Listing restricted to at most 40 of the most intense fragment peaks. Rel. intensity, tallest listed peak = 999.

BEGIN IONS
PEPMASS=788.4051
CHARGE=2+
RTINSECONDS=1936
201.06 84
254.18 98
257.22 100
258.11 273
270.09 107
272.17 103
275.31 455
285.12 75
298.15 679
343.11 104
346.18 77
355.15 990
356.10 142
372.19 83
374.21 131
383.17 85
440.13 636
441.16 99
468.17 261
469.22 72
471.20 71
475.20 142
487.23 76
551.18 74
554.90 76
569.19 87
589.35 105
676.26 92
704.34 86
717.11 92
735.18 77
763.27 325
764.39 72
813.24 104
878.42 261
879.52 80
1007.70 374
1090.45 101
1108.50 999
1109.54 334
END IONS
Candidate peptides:
1. PAEGITEDSSNTVKK | 90%
PTMs: none
Calculated monoisotopic mass: 1574.7788 Da
Matched intensity: 86%
Bond coverage: 12 of 14
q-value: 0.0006
Protein match: Phosphate-binding protein PstS (pstS, P46338)
Position in protein: 187-201
Neutral mass: 1574.796 Da
Peaks accounted for: 275.31 = y2, 374.21 = y3, 475.20 = y4, 589.35 = y5, 676.26 = y6, 763.27 = y7, 878.42 = y8, 1007.70 = y9, 1108.50 = y10, 554.90 = y10^2, 704.34 = y13^2, 298.15 = b3, 355.15 = b4, 468.17 = b5, 569.19 = b6, 813.24 = b8, 257.22 = y2-H2O, 258.11 = y2-NH3, 1090.45 = y10-H2O, 551.18 = b6-H2O, 270.09 = a3, 440.13 = y8^2 or a5, 356.10 = b4 isotope, 469.22 = b5 isotope, 764.39 = y7 isotope, 879.52 = y8 isotope, 1109.54 = y10 isotope

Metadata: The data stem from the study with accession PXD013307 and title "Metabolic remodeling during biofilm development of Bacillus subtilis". The analysed material came from Bacillus subtilis subsp. subtilis NCIB 3610 = ATCC 6051 = DSM 10. Sample details: strain: NCIB 3610; material: pellicle biofilm cells; time: 28 h. Digest: trypsin. The method of fragmentation was HCD. Expect fragment mass errors of up to 0.5 m/z.